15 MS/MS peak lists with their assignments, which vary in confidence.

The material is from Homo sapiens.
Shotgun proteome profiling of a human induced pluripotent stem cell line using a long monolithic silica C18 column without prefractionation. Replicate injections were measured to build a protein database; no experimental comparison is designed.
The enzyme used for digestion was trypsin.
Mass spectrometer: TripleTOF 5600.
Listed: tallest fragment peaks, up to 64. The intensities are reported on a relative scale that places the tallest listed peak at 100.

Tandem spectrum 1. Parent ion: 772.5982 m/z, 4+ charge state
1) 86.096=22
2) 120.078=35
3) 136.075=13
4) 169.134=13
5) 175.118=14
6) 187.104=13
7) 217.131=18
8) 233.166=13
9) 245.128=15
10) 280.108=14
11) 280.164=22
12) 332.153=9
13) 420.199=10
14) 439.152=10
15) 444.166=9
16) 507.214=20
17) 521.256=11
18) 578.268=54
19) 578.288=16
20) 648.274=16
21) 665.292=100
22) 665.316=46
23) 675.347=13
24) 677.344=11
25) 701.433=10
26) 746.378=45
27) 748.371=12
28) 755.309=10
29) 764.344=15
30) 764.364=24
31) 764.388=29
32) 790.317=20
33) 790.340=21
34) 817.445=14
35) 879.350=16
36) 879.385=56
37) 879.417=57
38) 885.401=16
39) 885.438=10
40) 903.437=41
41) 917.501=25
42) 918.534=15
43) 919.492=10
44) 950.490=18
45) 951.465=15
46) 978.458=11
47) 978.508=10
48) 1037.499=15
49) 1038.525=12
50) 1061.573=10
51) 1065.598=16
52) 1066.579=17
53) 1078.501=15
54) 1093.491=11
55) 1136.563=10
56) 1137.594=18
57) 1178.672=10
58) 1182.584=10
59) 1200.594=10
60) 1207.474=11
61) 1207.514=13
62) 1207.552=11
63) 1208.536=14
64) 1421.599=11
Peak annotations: {"175.118": "y1", "420.199": "y3", "521.256": "y4", "578.268": "y5", "665.292": "y6", "764.364": "y7", "879.385": "y8", "978.458": "y9", "1093.491": "y10", "1207.552": "y11", "245.128": "b2", "790.340": "b8", "903.437": "b9", "1200.594": "b12", "648.274": "y6-NH3", "879.350": "y15-NH3^2", "885.401": "b9-H2O", "1182.584": "b12-H2O", "444.166": "NDVD internal", "86.096": "imm. L/I", "120.078": "imm. F"}
Best match: LMSANASDLPLSIEC[Carbamidomethyl]FMNDVDVSGTMNR
Estimated probability: 99%
Calculated mass: 3086.3817 Da; Precursor mass error: -5.8 ppm; Source protein: Heat shock 70 kDa protein 4 (HSPA4, P34932); Species: Homo sapiens; Order not fixed by the main ion series: L1-M2, S3-D8, P10-S12, I13-M17, M26-N27

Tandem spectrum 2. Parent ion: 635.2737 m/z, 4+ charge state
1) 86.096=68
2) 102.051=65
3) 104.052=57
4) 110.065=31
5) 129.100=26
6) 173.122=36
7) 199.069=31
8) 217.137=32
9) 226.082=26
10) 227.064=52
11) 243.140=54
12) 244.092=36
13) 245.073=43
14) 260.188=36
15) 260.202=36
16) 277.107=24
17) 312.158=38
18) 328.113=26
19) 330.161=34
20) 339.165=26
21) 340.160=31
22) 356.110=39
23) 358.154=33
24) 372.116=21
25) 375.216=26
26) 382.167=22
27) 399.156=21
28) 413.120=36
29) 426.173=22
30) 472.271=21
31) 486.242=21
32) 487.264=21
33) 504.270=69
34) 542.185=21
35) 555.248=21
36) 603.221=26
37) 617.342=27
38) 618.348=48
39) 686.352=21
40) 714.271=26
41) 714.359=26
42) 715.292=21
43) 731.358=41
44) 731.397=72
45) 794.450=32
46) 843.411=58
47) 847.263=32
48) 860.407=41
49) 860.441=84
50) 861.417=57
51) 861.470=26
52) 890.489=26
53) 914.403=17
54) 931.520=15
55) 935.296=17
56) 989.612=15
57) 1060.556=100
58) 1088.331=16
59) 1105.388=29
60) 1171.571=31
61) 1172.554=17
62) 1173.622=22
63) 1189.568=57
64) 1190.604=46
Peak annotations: {"260.202": "y2", "504.270": "y4", "731.397": "y6", "860.441": "y7", "487.264": "y8^2", "1060.556": "y9", "1105.388": "b10", "843.411": "y7-NH3", "399.156": "b4-H2O", "86.096": "imm. L/I", "104.052": "imm. M"}
Best match: ATEDGEEDEEMIESIENLEDLK
Estimated probability: 90%
Calculated mass: 2537.0851 Da; Precursor mass error: -7.6 ppm; Source protein: DNA replication licensing factor MCM2 (MCM2, P49736); Species: Homo sapiens; Order not fixed by the main ion series: A1-E10, M11-E13, N17-L18, E19-D20, L21-K22

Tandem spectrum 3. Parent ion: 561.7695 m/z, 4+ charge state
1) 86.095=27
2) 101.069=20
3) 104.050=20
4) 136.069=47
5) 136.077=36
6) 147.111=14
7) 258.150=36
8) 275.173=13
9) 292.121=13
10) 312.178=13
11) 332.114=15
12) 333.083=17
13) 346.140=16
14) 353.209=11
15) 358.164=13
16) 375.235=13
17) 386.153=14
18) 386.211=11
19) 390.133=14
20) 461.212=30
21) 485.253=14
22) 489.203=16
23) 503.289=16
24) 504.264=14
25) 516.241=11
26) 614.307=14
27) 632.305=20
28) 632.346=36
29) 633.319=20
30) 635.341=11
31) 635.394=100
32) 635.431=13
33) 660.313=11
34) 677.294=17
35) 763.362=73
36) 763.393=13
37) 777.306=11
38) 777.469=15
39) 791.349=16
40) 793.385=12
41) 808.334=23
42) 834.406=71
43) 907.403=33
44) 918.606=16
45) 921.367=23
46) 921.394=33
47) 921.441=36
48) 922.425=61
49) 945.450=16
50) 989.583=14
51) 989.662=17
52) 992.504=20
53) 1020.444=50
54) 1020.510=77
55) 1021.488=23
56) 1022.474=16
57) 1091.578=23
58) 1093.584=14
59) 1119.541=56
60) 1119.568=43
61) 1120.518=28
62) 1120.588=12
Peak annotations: {"147.111": "y1", "275.173": "y2", "503.289": "y4", "763.362": "y6", "834.406": "y7", "461.212": "b7^2", "1119.541": "b9", "258.150": "y2-NH3", "614.307": "y5-H2O", "945.450": "y8-NH3", "358.164": "EEV internal", "390.133": "MEE internal", "489.203": "MEEV internal", "86.095": "imm. L/I", "104.050": "imm. M", "136.077": "imm. Y"}
Best match: IMDRFEEVVYQAMEEVQK
Estimated probability: 90%
Calculated mass: 2243.0602 Da; Precursor mass error: -5.0 ppm; Source protein: Transforming acidic coiled-coil-containing protein 3 (TACC3, Q9Y6A5); Species: Homo sapiens; Order not fixed by the main ion series: I1-E7, Y10-Q11, M13-E14, E15-V16

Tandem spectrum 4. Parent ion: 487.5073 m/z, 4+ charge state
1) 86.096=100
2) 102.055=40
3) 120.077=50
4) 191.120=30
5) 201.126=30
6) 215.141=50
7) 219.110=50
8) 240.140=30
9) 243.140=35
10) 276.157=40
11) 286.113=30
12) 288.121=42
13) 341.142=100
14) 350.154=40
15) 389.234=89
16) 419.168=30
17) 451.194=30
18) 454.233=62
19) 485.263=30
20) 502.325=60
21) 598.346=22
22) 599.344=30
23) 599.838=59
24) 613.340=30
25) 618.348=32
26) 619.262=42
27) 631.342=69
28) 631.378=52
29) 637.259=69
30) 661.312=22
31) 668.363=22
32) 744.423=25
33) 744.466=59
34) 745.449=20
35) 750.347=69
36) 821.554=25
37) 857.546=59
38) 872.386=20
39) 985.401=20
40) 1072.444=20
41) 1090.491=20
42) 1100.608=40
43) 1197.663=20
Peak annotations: {"276.157": "y2", "389.234": "y3", "502.325": "y4", "631.378": "y5", "857.546": "y7", "1100.608": "y9", "1197.663": "y10", "599.344": "y10^2", "219.110": "b2", "350.154": "b3", "451.194": "b4", "637.259": "b6", "750.347": "b7", "1090.491": "b10", "619.262": "b6-H2O", "191.120": "a2", "288.121": "TAD internal", "454.233": "LPNE internal", "485.263": "ELIE internal", "86.096": "imm. L/I", "102.055": "imm. E"}
Best match: AFMTADLPNELIELLEK
Estimated probability: 99%
Calculated mass: 1946.0071 Da; Precursor mass error: -3.6 ppm; Order not fixed by the main ion series: A1-F2, A5-D6, N9-E10, E16-K17

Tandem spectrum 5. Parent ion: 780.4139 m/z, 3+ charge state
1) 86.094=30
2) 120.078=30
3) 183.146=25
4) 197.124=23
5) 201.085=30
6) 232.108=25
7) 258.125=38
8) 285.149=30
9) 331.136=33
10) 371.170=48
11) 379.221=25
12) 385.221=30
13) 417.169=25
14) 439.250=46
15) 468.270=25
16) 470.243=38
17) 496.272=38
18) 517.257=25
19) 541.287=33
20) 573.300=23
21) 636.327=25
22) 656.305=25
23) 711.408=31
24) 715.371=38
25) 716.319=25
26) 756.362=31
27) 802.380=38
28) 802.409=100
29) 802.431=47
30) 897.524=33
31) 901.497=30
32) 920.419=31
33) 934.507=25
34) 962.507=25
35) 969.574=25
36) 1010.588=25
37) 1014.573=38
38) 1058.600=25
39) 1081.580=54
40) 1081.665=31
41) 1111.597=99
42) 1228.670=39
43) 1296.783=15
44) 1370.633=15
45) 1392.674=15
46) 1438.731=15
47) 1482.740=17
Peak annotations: {"802.409": "y7", "901.497": "y8", "1014.573": "y9", "1111.597": "y10", "1081.580": "b10", "1228.670": "b11", "496.272": "b5-H2O", "934.507": "b9-H2O", "470.243": "VPIC[Carbamidomethyl] internal", "541.287": "PIC[Carbamidomethyl]VA internal", "715.371": "PVLEEF internal", "86.094": "imm. L/I", "120.078": "imm. F"}
Best match: LASEIPVLEEFPLVPIC[Carbamidomethyl]VADK
Estimated probability: 90%
Calculated mass: 2338.2494 Da; Precursor mass error: -12.6 ppm; Source protein: DNA polymerase epsilon catalytic subunit A (POLE, Q07864); Species: Homo sapiens; Order not fixed by the main ion series: L1-E10, P15-K21

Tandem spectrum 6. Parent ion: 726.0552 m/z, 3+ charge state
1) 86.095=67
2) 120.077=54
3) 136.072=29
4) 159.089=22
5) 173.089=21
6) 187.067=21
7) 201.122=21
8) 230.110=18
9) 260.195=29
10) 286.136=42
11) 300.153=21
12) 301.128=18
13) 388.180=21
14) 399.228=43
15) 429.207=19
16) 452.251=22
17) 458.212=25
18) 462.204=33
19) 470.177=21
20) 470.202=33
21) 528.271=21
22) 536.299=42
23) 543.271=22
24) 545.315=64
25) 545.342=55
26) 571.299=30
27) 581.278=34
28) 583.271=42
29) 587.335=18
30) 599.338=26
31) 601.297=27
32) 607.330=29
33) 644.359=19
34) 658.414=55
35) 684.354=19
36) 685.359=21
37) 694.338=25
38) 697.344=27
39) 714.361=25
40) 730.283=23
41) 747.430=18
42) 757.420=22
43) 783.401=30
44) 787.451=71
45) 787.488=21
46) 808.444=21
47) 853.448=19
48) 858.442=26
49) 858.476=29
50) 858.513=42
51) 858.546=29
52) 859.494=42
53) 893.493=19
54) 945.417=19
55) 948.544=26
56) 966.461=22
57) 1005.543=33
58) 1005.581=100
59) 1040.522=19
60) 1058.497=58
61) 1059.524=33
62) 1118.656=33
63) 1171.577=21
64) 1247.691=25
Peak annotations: {"260.195": "y2", "545.315": "y5", "658.414": "y6", "787.451": "y7", "858.476": "y8", "1005.543": "y9", "1118.656": "y10", "1247.691": "y11", "714.361": "b7", "1058.497": "b11", "1171.577": "b12", "470.177": "b5-H2O", "583.271": "b6-H2O", "783.401": "b8-H2O", "286.136": "GEV internal", "300.153": "ELG internal", "86.095": "imm. L/I", "120.077": "imm. F"}
Best match: ESGDVLLSGAEIFAELGEVIK
Estimated probability: 90%
Calculated mass: 2175.1311 Da; Precursor mass error: +5.8 ppm; Source protein: Ketimine reductase mu-crystallin (CRYM, Q14894); Species: Homo sapiens; Order not fixed by the main ion series: E1-L7, S8-A10, G17-V19, I20-K21

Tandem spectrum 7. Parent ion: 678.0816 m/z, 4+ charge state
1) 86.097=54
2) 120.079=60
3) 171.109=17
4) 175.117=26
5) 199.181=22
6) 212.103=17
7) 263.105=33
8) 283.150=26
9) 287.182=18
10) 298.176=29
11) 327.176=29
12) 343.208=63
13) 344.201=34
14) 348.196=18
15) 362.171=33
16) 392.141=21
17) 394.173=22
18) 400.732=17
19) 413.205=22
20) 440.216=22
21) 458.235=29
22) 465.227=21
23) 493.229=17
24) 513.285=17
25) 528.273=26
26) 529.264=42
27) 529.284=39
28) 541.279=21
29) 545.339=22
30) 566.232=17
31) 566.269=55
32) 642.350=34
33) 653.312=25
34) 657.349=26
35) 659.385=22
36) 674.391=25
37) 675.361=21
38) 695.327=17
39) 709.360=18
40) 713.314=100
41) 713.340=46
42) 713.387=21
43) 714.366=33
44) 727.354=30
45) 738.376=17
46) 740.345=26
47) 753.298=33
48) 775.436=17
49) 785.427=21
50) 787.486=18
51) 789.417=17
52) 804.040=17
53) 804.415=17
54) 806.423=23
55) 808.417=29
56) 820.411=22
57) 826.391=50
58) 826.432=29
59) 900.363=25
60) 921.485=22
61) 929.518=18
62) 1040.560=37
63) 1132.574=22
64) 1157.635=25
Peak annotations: {"394.173": "y3", "566.269": "y5", "713.340": "y6", "1040.560": "y9", "263.105": "b2", "362.171": "b3", "753.298": "b6", "900.363": "b7", "695.327": "y6-H2O", "808.417": "y7-H2O", "921.485": "y8-H2O", "298.176": "ISP internal", "86.097": "imm. L/I", "120.079": "imm. F"}
Best match: FDVFEDFISPTTAAQTLLFTAC[Carbamidomethyl]SK
Estimated probability: 90%
Calculated mass: 2708.3044 Da; Precursor mass error: -2.6 ppm; Source protein: Importin-7 (IPO7, O95373); Species: Homo sapiens; Order not fixed by the main ion series: F1-D2, F4-D6, I8-Q15, T16-L18, T20-A21, C22-K24

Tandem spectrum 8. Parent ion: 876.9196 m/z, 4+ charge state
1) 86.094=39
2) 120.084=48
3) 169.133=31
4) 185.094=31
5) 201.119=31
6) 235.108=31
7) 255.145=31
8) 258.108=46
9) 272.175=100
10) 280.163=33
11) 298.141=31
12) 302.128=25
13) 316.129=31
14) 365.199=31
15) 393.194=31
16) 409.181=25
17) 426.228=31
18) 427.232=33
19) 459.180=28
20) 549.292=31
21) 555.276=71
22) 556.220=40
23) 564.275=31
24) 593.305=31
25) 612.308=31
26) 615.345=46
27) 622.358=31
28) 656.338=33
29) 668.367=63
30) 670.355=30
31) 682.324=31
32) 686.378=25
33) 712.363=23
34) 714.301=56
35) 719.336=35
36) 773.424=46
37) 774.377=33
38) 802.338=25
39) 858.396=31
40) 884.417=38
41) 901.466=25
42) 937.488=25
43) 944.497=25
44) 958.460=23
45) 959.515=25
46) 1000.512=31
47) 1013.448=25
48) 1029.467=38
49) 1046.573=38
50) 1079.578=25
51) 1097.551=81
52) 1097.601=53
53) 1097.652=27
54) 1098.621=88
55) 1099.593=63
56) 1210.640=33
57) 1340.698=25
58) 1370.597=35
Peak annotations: {"272.175": "y2", "615.345": "y5", "686.378": "y6", "773.424": "y7", "901.466": "y8", "1097.601": "y10", "549.292": "y10^2", "670.355": "y12^2", "255.145": "y2-NH3", "668.367": "y6-H2O", "1079.578": "y10-H2O", "555.276": "PSIQE internal", "714.301": "PSVDWE internal", "86.094": "imm. L/I"}
Best match: GFSPSVDWETVDFDSAPSIQELPVQSAITEPR
Estimated probability: 60%

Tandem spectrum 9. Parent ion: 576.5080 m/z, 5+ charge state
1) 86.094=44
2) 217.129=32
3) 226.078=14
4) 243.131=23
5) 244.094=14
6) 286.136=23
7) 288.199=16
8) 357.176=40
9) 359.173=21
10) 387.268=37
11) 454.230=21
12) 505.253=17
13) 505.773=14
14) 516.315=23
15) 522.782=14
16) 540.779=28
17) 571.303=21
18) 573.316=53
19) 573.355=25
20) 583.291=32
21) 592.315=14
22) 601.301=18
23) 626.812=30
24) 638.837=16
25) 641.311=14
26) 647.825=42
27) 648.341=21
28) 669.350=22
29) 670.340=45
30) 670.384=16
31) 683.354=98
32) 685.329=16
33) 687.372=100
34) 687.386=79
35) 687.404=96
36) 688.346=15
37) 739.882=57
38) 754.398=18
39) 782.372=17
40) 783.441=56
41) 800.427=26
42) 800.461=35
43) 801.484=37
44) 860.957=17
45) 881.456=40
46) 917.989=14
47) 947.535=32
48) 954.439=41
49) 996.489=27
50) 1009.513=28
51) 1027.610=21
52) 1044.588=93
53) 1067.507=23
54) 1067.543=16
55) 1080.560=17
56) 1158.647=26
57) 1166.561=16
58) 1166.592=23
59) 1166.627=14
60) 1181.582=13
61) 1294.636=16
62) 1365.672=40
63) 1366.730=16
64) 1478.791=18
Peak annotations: {"288.199": "y2", "387.268": "y3", "516.315": "y4", "687.372": "y6", "800.461": "y7", "947.535": "y8", "1044.588": "y9", "1158.647": "y10", "286.136": "b3", "454.230": "b5", "954.439": "b9", "1067.507": "b10", "1166.592": "b11", "1294.636": "b12", "647.825": "b12^2", "1365.672": "b13", "683.354": "b13^2", "1478.791": "b14", "739.882": "b14^2", "860.957": "b16^2", "670.340": "y6-NH3", "783.441": "y7-NH3", "571.303": "y10-NH3^2", "244.094": "EN internal", "357.176": "IEN internal", "359.173": "NPF internal", "86.094": "imm. L/I"}
Best match: LGDPAEYAHLVQAIIENPFLNGEVIR
Estimated probability: 99%
Calculated mass: 2877.5025 Da; Precursor mass error: +0.4 ppm; Source protein: 3-hydroxyacyl-CoA dehydrogenase type-2 (HSD17B10, Q99714); Species: Homo sapiens; Order not fixed by the main ion series: L1-D3, P4-A5, E6-H9, I15-E16, N21-G22, I25-R26

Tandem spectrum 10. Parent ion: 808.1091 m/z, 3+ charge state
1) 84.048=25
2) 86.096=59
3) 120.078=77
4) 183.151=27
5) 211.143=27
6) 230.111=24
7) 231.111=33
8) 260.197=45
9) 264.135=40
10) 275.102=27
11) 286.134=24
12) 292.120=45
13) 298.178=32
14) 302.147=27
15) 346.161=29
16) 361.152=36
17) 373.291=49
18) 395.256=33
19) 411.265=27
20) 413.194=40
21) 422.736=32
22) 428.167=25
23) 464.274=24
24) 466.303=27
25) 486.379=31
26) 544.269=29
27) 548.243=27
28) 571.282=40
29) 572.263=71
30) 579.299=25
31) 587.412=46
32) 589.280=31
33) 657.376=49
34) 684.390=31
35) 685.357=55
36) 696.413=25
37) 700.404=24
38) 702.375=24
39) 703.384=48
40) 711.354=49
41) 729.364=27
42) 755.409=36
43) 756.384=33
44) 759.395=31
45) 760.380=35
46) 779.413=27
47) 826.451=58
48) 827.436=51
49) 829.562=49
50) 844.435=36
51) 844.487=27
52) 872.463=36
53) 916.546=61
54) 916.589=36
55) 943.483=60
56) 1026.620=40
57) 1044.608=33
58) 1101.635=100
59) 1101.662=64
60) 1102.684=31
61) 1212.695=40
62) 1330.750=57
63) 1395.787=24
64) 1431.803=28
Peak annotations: {"260.197": "y2", "587.412": "y5", "916.589": "y8", "1101.662": "y10", "1330.750": "y12", "1431.803": "y13", "702.375": "b6", "1026.620": "y9-H2O", "1212.695": "y11-NH3", "657.376": "y12-NH3^2", "275.102": "b2-NH3", "361.152": "b3-H2O", "571.282": "b5-H2O", "572.263": "b5-NH3", "685.357": "b6-NH3", "755.409": "b7-H2O", "756.384": "b7-NH3", "826.451": "b8-H2O", "827.436": "b8-NH3", "264.135": "a2", "298.178": "SPL internal", "466.303": "PLLAA internal", "86.096": "imm. L/I"}
Best match: QYSPLLAAFTTQGQSELTLLLK
Estimated probability: 90%
Calculated mass: 2421.3155 Da; Precursor mass error: -4.1 ppm; Source protein: eIF5-mimic protein 2 (BZW1, Q7L1Q6); Species: Homo sapiens; Order not fixed by the main ion series: Q1-L6, A7-F9, T11-Q12, G13-Q14, S15-L17, T18-L20, L21-K22

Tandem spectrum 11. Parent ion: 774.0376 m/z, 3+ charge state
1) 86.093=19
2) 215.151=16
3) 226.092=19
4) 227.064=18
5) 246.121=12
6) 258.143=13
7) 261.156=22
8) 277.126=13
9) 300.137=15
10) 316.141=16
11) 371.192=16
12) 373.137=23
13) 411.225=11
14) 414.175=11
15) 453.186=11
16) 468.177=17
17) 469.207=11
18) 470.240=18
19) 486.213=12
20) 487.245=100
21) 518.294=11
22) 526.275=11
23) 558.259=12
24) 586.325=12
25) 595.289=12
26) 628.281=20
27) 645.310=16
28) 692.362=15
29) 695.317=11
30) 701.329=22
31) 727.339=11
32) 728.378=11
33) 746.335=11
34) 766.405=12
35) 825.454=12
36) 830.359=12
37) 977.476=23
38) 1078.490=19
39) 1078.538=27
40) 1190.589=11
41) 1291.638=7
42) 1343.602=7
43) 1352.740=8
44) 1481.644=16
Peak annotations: {"261.156": "y2", "487.245": "y4", "586.325": "y5", "701.329": "y6", "977.476": "y8", "1078.490": "y9", "373.137": "b3", "486.213": "b4", "628.281": "b6", "227.064": "b2-NH3", "371.192": "QEL internal"}
Best match: DQELAAVLEC[Carbamidomethyl]LTFEDVPENK
Estimated probability: 90%
Calculated mass: 2319.0940 Da; Precursor mass error: -1.3 ppm; Source protein: Zinc finger and SCAN domain-containing protein 10 (ZSCAN10, Q96SZ4); Species: Homo sapiens; Order not fixed by the main ion series: D1-E3, V7-L11, F13-E14, P17-E18, N19-K20

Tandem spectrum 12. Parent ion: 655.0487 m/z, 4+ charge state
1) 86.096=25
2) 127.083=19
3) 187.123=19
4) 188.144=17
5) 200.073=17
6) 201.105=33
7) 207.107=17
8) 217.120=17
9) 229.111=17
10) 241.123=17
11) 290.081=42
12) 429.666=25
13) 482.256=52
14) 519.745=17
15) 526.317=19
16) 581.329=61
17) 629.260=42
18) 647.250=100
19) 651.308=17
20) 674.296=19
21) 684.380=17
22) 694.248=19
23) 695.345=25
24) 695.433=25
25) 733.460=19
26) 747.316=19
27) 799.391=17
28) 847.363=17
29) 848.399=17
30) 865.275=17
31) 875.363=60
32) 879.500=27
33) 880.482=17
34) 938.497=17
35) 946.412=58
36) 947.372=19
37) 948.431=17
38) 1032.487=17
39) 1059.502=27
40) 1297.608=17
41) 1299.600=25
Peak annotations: {"482.256": "y4", "581.329": "y5", "879.500": "y8", "647.250": "b5", "875.363": "b7", "946.412": "b8", "1059.502": "b9", "429.666": "b7-NH3^2", "290.081": "EC[Carbamidomethyl] internal", "86.096": "imm. L/I"}
Best match: REC[Carbamidomethyl]NSVEALMEC[Carbamidomethyl]C[Carbamidomethyl]VNALVTSFK
Estimated probability: 90%
Calculated mass: 2616.1805 Da; Precursor mass error: -5.6 ppm; Source protein: Cullin-5 (CUL5, Q93034); Species: Homo sapiens; Order not fixed by the main ion series: R1-S5, V6-E7, M10-V14, N15-L17, T19-K22

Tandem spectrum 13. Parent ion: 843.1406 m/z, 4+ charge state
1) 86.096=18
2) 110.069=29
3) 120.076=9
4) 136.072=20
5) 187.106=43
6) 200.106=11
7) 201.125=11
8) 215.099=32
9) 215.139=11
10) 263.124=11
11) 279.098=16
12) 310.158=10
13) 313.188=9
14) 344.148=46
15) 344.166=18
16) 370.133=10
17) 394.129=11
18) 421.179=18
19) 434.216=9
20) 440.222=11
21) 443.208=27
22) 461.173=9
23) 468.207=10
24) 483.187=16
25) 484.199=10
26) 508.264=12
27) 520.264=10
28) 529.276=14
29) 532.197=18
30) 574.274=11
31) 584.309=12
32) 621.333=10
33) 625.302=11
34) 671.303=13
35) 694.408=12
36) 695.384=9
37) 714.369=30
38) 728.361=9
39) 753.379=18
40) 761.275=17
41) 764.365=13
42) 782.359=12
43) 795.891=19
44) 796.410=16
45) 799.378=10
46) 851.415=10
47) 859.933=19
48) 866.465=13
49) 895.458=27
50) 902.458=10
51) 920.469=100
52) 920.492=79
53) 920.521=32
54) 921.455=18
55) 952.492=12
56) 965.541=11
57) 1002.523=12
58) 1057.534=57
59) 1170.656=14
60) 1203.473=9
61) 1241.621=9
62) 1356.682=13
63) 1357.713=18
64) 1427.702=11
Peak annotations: {"920.492": "y8", "1057.534": "y9", "529.276": "y9^2", "621.333": "y11^2", "1356.682": "y12", "1427.702": "y13", "714.369": "y13^2", "795.891": "y14^2", "859.933": "y15^2", "895.458": "y16^2", "1002.523": "y18^2", "215.099": "b2", "344.148": "b3", "443.208": "b4", "1203.473": "b10", "902.458": "y8-H2O", "520.264": "y9-H2O^2", "851.415": "y15-NH3^2", "187.106": "a2", "215.139": "TL internal", "279.098": "DY internal", "313.188": "LAQ internal", "483.187": "YGFD internal", "86.096": "imm. L/I", "110.069": "imm. H"}
Best match: DVEVYGFDYDYTLAQYADALHPEIFSTAR
Estimated probability: 90%
Calculated mass: 3368.5514 Da; Precursor mass error: -5.4 ppm; Source protein: 5'-nucleotidase domain-containing protein 2 (NT5DC2, Q9H857); Species: Homo sapiens; Order not fixed by the main ion series: D1-V2, Y5-D10, T12-L13, A19-L20, P22-R29

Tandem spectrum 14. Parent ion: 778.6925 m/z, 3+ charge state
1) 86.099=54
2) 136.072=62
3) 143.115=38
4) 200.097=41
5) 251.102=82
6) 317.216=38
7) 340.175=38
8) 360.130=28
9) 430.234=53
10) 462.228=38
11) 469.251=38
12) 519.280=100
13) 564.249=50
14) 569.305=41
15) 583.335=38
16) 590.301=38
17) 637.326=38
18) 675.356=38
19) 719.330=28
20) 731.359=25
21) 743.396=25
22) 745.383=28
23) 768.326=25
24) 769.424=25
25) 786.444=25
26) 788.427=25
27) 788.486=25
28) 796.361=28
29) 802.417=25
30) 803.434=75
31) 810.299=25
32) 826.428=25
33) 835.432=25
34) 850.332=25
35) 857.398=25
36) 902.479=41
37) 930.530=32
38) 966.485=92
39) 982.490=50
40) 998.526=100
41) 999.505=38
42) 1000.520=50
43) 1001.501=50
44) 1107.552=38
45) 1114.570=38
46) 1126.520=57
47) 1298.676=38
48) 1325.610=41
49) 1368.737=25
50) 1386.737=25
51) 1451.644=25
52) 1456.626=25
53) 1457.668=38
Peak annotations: {"317.216": "y3", "519.280": "y5", "803.434": "y8", "966.485": "y9", "1126.520": "y10", "1325.610": "y12", "731.359": "b6", "251.102": "a2", "360.130": "AQC[Carbamidomethyl] internal", "86.099": "imm. L/I"}
Best match: DYPLELFMAQC[Carbamidomethyl]YGNISDLGK
Estimated probability: 90%
Calculated mass: 2333.0708 Da; Precursor mass error: -6.5 ppm; Source protein: 2-oxoisovalerate dehydrogenase subunit alpha, mitochondrial (BCKDHA, P12694); Species: Homo sapiens; Order not fixed by the main ion series: D1-L6, F7-M8, A9-Q10, G13-I15, S16-D17, L18-K20

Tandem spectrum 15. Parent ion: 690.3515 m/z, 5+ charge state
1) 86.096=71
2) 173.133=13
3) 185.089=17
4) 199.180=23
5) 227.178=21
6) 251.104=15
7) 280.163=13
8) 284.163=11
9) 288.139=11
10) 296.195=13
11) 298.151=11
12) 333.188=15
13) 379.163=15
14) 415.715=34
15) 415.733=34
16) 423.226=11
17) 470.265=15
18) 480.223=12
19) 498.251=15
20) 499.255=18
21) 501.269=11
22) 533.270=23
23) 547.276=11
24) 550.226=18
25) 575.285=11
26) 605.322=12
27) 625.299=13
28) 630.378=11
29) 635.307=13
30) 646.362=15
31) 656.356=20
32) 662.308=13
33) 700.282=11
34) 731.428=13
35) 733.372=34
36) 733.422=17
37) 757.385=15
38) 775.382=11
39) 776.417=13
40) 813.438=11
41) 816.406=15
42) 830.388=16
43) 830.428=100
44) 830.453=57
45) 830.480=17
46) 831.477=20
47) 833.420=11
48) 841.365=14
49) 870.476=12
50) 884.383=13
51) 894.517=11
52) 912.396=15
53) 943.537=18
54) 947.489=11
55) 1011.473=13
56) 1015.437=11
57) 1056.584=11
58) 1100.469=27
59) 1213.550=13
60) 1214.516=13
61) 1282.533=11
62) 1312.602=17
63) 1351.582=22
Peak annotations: {"333.188": "y2", "533.270": "y4", "646.362": "y5", "830.453": "y7", "415.733": "y7^2", "943.537": "y8", "227.178": "b2", "605.322": "b5", "296.195": "b3-H2O", "199.180": "a2", "288.139": "VMG internal", "379.163": "SYQ internal", "86.096": "imm. L/I"}
Best match: LLSYQTSLVSDGETWHVMGISSLLPSLEAWK
Estimated probability: 60%